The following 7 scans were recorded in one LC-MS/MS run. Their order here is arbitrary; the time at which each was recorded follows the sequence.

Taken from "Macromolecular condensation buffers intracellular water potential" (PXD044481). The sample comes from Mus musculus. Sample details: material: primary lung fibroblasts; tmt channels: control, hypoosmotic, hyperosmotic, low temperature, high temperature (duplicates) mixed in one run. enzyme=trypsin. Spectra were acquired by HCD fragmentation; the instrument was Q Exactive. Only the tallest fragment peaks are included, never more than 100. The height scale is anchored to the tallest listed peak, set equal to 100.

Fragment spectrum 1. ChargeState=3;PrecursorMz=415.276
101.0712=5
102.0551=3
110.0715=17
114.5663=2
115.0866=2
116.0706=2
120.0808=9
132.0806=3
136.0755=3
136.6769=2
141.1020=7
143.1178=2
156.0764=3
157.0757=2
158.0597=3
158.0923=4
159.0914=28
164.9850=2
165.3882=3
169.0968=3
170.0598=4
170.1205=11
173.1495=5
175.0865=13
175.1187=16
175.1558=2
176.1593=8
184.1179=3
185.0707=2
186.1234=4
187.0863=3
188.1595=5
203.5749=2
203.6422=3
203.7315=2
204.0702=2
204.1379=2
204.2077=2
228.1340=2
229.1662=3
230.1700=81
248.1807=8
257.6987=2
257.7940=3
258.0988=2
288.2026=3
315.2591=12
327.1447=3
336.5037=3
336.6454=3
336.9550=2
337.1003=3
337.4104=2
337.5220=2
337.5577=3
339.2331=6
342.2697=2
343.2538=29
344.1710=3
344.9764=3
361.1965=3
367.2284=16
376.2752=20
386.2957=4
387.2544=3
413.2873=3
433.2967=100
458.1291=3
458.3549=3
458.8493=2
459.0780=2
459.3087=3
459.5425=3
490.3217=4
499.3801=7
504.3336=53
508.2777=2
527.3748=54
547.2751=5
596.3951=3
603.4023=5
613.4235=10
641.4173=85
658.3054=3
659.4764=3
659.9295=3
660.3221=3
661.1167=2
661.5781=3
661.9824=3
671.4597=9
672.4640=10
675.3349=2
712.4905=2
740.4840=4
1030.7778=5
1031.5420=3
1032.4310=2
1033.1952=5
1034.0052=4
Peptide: [TMT6plex]-IALNVAGK[TMT6plex] [very strong, 99%]
Labelled peaks:
* 228.1340 = LN internal
* 230.1700 = intact tag
* 315.2591 = a1
* 343.2538 = b1
* 376.2752 = y1
* 386.2957 = a2
* 433.2967 = y2
* 499.3801 = a3
* 504.3336 = y3
* 527.3748 = b3
* 603.4023 = y4
* 613.4235 = a4
* 641.4173 = b4
* 712.4905 = a5
* 740.4840 = b5
RT (min): 97.7

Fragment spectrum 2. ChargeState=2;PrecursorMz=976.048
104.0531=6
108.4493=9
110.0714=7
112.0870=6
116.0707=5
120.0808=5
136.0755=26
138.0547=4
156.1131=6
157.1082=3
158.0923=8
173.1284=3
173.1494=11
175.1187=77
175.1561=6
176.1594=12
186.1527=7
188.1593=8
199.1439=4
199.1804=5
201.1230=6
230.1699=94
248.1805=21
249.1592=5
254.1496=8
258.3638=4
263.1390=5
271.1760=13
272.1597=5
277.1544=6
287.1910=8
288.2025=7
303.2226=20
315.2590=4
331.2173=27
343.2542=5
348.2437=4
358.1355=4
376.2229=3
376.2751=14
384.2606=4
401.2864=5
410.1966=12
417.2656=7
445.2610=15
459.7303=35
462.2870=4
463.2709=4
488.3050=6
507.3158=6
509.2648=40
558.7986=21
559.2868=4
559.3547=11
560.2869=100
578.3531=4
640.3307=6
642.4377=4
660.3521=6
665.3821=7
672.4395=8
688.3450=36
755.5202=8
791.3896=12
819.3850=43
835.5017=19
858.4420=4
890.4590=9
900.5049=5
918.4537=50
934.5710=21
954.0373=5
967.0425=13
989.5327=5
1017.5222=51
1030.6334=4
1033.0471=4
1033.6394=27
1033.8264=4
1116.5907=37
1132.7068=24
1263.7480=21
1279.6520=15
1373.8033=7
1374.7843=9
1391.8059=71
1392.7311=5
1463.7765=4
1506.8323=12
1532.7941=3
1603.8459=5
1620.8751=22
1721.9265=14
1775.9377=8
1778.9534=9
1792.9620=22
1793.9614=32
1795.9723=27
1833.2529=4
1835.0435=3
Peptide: [TMT6plex]-TNDQMVVVYLASLIR [very strong, 99%]
Labelled peaks:
* 104.0531 = imm M
* 112.0870 = imm R-NH3
* 136.0755 = imm Y
* 157.1082 = y1-H2O
* 158.0923 = y1-NH3
* 173.1284 = SL-CO internal
* 175.1187 = y1
* 199.1439 = VV internal
* 201.1230 = SL internal
* 230.1699 = intact tag
* 249.1592 = YL-CO internal
* 254.1496 = LAS-H2O internal
* 263.1390 = VY internal
* 271.1760 = y2-NH3
* 272.1597 = LAS internal
* 277.1544 = YL internal
* 288.2025 = y2
* 303.2226 = a1
* 331.2173 = b1
* 358.1355 = NDQ internal
* 376.2229 = VYL internal
* 384.2606 = y3-NH3
* 401.2864 = y3
* 417.2656 = a2
* 445.2610 = b2
* 559.3547 = y5
* 560.2869 = b3
* 660.3521 = a4
* 672.4395 = y6
* 688.3450 = b4
* 791.3896 = a5
* 819.3850 = b5
* 835.5017 = y7
* 890.4590 = a6
* 918.4537 = b6
* 934.5710 = y8
* 967.0425 = precursor-H2O^2
* 989.5327 = a7
* 1017.5222 = b7
* 1033.6394 = y9
* 1116.5907 = b8
* 1132.7068 = y10
* 1263.7480 = y11
* 1279.6520 = b9
* 1373.8033 = y12-H2O
* 1374.7843 = y12-NH3
* 1391.8059 = y12
* 1392.7311 = b10
* 1463.7765 = b11
* 1506.8323 = y13
* 1532.7941 = b12-H2O
* 1603.8459 = y14-NH3
* 1620.8751 = y14
RT (min): 148.8

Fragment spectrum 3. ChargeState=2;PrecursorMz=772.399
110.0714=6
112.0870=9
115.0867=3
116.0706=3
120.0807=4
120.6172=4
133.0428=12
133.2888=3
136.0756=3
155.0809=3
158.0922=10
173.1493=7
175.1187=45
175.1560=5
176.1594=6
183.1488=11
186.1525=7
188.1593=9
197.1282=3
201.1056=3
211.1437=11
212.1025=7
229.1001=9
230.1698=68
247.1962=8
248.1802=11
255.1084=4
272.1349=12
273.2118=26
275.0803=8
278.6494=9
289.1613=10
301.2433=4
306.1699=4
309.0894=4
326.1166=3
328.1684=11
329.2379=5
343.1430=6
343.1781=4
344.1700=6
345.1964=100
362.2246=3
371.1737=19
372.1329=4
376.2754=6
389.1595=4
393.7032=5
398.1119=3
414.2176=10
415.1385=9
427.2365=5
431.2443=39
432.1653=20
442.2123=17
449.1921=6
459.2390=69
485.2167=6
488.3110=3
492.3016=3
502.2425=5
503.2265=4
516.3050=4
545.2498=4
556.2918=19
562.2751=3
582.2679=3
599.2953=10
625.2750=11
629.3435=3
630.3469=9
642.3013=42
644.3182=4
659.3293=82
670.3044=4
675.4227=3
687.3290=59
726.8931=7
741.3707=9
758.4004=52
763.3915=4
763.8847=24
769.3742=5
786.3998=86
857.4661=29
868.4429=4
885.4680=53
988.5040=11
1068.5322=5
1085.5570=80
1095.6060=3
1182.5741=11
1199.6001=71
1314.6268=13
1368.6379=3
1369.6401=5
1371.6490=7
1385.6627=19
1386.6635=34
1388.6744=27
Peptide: [TMT6plex]-DNPMVVPLC[Carbamidomethyl]NR [very strong, 99%]
Labelled peaks:
* 112.0870 = imm R-NH3
* 133.0428 = imm C(cam)
* 158.0922 = y1-NH3
* 175.1187 = y1
* 183.1488 = PL-CO internal
* 197.1282 = VP internal
* 201.1056 = PM-CO internal
* 211.1437 = PL internal
* 212.1025 = NP internal
* 229.1001 = PM internal
* 230.1698 = intact tag
* 272.1349 = y2-NH3
* 275.0803 = C[Carbamidomethyl]N internal
* 289.1613 = y2
* 328.1684 = PMV internal
* 343.1430 = NPM internal
* 345.1964 = b1
* 371.1737 = PLC[Carbamidomethyl] internal
* 427.2365 = PMVV internal
* 431.2443 = a2
* 432.1653 = y3-NH3
* 442.2123 = b2-NH3
* 449.1921 = y3
* 459.2390 = b2
* 485.2167 = PLC[Carbamidomethyl]N internal
* 545.2498 = y4-NH3
* 556.2918 = b3
* 562.2751 = y4
* 642.3013 = y5-NH3
* 659.3293 = y5
* 670.3044 = b4-NH3
* 687.3290 = b4
* 741.3707 = y6-NH3
* 758.4004 = y6
* 763.3915 = precursor-H2O^2
* 763.8847 = precursor-NH3^2
* 769.3742 = b5-NH3
* 786.3998 = b5
* 857.4661 = y7
* 868.4429 = b6-NH3
* 885.4680 = b6
* 988.5040 = y8
* 1068.5322 = y9-NH3
* 1085.5570 = y9
* 1095.6060 = b8
* 1182.5741 = y10-NH3
* 1199.6001 = y10
RT (min): 90.2

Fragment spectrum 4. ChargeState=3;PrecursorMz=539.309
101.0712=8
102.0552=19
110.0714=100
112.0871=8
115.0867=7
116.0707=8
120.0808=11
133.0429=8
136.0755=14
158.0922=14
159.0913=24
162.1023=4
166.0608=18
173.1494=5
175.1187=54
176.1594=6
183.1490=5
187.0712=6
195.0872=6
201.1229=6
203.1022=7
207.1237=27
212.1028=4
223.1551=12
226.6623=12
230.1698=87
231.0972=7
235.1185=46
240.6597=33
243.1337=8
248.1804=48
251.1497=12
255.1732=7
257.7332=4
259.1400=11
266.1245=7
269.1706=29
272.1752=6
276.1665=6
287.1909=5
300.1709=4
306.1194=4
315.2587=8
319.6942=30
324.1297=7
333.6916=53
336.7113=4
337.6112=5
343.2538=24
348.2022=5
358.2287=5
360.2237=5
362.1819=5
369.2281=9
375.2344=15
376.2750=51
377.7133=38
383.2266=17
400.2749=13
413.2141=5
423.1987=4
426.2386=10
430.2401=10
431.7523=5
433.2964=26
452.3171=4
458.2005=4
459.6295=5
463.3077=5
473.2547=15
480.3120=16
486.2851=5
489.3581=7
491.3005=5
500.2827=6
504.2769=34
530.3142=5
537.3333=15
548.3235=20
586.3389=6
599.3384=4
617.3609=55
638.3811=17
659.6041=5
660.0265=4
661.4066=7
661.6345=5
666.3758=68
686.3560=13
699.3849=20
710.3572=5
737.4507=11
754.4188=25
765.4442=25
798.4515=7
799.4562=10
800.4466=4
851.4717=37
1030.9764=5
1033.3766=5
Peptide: [TMT6plex]-LHGEVPHIEVTR [very strong, 99%]
Labelled peaks:
* 102.0552 = imm E
* 110.0714 = imm H
* 112.0871 = imm R-NH3
* 158.0922 = y1-NH3
* 175.1187 = y1
* 187.0712 = GE internal
* 195.0872 = HG internal
* 201.1229 = VT internal
* 207.1237 = PH-CO internal
* 223.1551 = HI-CO internal
* 230.1698 = intact tag
* 235.1185 = PH internal
* 240.6597 = b2^2
* 243.1337 = IE internal
* 251.1497 = HI internal
* 259.1400 = y2-NH3
* 269.1706 = b3^2
* 276.1665 = y2
* 306.1194 = HGE-H2O internal
* 315.2587 = a1
* 324.1297 = HGE internal
* 333.6916 = b4^2
* 343.2538 = b1
* 348.2022 = PHI internal
* 375.2344 = y3
* 377.7133 = y6^2
* 383.2266 = b5^2
* 423.1987 = HGEV internal
* 426.2386 = y7^2
* 431.7523 = b6^2
* 452.3171 = a2
* 480.3120 = b2
* 500.2827 = b7^2
* 504.2769 = y4
* 537.3333 = b3
* 617.3609 = y5
* 638.3811 = a4
* 666.3758 = b4
* 737.4507 = a5
* 754.4188 = y6
* 765.4442 = b5
* 851.4717 = y7
RT (min): 76.4

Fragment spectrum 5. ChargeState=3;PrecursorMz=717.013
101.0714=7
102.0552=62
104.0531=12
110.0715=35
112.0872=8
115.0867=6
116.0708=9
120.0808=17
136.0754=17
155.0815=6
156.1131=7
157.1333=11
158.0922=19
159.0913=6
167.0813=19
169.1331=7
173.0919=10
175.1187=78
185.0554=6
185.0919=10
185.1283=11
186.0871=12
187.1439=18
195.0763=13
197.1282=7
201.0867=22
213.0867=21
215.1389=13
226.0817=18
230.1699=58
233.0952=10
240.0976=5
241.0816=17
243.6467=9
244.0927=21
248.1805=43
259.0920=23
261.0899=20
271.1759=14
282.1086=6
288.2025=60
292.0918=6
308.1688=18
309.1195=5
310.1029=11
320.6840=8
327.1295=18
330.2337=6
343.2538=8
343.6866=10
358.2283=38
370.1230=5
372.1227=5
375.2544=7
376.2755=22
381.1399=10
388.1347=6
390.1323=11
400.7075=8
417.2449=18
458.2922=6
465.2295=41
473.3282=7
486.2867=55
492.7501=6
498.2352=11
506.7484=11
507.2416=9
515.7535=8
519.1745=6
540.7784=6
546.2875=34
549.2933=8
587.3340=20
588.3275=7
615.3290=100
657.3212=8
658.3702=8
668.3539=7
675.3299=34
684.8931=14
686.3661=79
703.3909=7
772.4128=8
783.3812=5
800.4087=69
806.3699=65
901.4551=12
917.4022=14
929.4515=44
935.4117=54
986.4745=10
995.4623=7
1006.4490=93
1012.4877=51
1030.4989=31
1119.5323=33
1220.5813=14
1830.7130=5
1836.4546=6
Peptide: [TMT6plex]-QQEANETLAEMEEELR [very strong, 99%]
Labelled peaks:
* 101.0714 = imm Q
* 102.0552 = imm E
* 104.0531 = imm M
* 112.0872 = imm R-NH3
* 157.1333 = LA-CO internal
* 158.0922 = y1-NH3
* 173.0919 = EA-CO internal
* 175.1187 = y1
* 185.1283 = LA internal
* 186.0871 = AN internal
* 187.1439 = TL-CO internal
* 197.1282 = TL-H2O internal
* 201.0867 = EA internal
* 215.1389 = TL internal
* 226.0817 = NE-H2O internal
* 230.1699 = intact tag
* 233.0952 = EM-CO internal
* 241.0816 = EE-H2O internal
* 244.0927 = NE internal
* 259.0920 = EE internal
* 261.0899 = EM internal
* 271.1759 = y2-NH3
* 288.2025 = y2
* 330.2337 = a1
* 358.2283 = b1
* 370.1230 = EEE-H2O internal
* 372.1227 = EME-H2O internal
* 388.1347 = EEE internal
* 390.1323 = EME internal
* 417.2449 = y3
* 458.2922 = a2
* 486.2867 = b2
* 519.1745 = EMEE internal
* 546.2875 = y4
* 587.3340 = a3
* 615.3290 = b3
* 657.3212 = y5-H2O
* 658.3702 = a4
* 668.3539 = b4-H2O
* 675.3299 = y5
* 686.3661 = b4
* 772.4128 = a5
* 783.3812 = b5-NH3
* 800.4087 = b5
* 806.3699 = y6
* 901.4551 = a6
* 917.4022 = y7-H2O
* 929.4515 = b6
* 935.4117 = y7
* 1006.4490 = y8
* 1012.4877 = b7-H2O
* 1030.4989 = b7
* 1119.5323 = y9
* 1220.5813 = y10
RT (min): 122.9

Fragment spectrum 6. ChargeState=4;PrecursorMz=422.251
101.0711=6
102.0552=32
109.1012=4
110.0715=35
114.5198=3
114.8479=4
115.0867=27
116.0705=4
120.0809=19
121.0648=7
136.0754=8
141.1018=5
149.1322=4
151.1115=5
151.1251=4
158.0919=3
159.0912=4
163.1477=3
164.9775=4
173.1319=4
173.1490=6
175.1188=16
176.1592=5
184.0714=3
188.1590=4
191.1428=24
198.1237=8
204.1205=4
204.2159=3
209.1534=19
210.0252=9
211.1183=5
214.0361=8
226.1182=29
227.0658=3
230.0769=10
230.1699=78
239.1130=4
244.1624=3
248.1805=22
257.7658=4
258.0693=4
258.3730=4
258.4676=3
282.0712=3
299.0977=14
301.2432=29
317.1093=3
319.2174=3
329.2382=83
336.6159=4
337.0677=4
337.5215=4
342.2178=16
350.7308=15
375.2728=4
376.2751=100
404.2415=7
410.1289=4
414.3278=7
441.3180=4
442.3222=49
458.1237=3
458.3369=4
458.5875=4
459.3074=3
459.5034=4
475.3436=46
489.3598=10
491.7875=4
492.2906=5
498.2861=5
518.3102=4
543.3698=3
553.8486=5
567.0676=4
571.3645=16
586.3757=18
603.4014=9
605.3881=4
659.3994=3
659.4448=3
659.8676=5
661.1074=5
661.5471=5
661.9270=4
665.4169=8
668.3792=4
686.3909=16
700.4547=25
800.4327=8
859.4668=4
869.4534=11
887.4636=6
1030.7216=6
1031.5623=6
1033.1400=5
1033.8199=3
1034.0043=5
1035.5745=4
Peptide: [TMT6plex]-VLEDNSVPQVK[TMT6plex] [very strong, 99%]
Labelled peaks:
* 101.0711 = imm Q
* 102.0552 = imm E
* 198.1237 = PQ-CO internal
* 226.1182 = PQ internal
* 230.0769 = DN internal
* 230.1699 = intact tag
* 299.0977 = DNS-H2O internal
* 301.2432 = a1
* 317.1093 = DNS internal
* 329.2382 = b1
* 342.2178 = y4-NH3^2
* 350.7308 = y4^2
* 376.2751 = y1
* 414.3278 = a2
* 442.3222 = b2
* 475.3436 = y2
* 492.2906 = y7-NH3^2
* 543.3698 = a3
* 571.3645 = b3
* 586.3757 = y3-NH3
* 603.4014 = y3
* 668.3792 = b4-H2O
* 686.3909 = b4
* 700.4547 = y4
* 800.4327 = b5
* 859.4668 = a6
* 869.4534 = b6-H2O
* 887.4636 = b6
RT (min): 93.0

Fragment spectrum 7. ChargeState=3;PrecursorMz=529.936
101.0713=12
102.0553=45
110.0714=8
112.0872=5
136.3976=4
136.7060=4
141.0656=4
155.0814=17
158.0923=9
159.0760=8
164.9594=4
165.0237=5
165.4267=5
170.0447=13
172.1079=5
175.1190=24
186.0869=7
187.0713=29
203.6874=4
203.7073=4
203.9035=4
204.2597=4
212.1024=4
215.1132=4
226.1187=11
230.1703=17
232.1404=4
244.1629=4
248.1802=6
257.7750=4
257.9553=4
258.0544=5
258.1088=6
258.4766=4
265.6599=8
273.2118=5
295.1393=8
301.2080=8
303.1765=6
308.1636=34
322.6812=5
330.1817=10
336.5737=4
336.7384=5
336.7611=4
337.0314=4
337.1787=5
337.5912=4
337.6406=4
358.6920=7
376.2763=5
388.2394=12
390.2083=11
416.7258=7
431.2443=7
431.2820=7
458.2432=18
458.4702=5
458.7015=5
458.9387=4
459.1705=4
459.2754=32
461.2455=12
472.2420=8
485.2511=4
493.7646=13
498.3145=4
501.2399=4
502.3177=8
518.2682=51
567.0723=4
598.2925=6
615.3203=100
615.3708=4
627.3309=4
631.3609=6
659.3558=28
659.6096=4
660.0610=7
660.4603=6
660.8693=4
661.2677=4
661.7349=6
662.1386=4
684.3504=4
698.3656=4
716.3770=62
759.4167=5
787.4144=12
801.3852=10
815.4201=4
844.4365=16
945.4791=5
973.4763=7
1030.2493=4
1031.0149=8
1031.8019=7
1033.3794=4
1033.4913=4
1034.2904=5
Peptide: [TMT6plex]-ASAAEGAGEPGASAGR [very strong, 99%]
Labelled peaks:
* 102.0553 = imm E
* 112.0872 = imm R-NH3
* 141.0656 = SA-H2O internal
* 155.0814 = PG internal
* 158.0923 = y1-NH3
* 159.0760 = SA internal
* 175.1190 = y1
* 186.0869 = GAG internal
* 187.0713 = EG internal
* 215.1132 = y2-NH3
* 226.1187 = PGA internal
* 230.1703 = intact tag
* 232.1404 = y2
* 258.1088 = AEG internal
* 273.2118 = a1
* 301.2080 = b1
* 303.1765 = y3
* 308.1636 = y7^2
* 388.2394 = b2
* 390.2083 = y4
* 431.2820 = a3
* 459.2754 = b3
* 461.2455 = y5
* 501.2399 = y6-NH3
* 518.2682 = y6
* 598.2925 = y7-NH3
* 615.3203 = y7
* 631.3609 = a5
* 659.3558 = b5
* 698.3656 = b6-H2O
* 716.3770 = b6
* 759.4167 = a7
* 787.4144 = b7
* 801.3852 = y9
* 844.4365 = b8
* 945.4791 = a9
* 973.4763 = b9
RT (min): 33.7